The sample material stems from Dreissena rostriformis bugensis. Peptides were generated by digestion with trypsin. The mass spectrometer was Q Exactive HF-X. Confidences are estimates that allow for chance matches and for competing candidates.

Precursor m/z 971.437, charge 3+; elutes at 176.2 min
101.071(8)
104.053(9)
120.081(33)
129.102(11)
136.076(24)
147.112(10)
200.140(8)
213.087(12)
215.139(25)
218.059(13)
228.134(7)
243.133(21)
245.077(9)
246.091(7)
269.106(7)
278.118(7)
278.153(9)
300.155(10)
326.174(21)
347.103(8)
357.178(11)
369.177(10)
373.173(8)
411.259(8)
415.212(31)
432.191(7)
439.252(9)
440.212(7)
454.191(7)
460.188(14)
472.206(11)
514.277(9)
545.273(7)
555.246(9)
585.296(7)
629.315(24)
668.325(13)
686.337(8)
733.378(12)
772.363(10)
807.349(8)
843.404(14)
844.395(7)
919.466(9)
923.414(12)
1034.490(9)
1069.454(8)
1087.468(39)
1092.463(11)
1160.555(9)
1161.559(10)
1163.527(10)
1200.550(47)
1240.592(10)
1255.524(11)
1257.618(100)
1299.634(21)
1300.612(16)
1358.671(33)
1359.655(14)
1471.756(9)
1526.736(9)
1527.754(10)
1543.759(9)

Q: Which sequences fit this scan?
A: IEGC(+57.02)IAGFDEYMNLVLDEAEEVHMK, 90%

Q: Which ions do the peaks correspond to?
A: y10 (1200.550); y9 (1087.468); imm. F (120.081); y3 (415.212); a2 (215.139); imm. Y (136.076); y11 (1299.634); b2 (243.133); y7 (843.404); b4 (460.188); b11 (1255.524); b10 (1092.463); y1-H2O (129.102); y6 (772.363); y1 (147.112); b3 (300.155); y4 (514.277); y2 (278.153); imm. M (104.053); y13 (1526.736); int(EGC(+57.02)) (347.103); y9-H2O (1069.454); a4 (432.191)

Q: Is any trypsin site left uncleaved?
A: No missed cleavages.

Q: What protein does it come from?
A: Small nuclear ribonucleoprotein E (DPMN_046384, A0A9D4D7P3, Dreissena polymorpha), residues 42 to 66.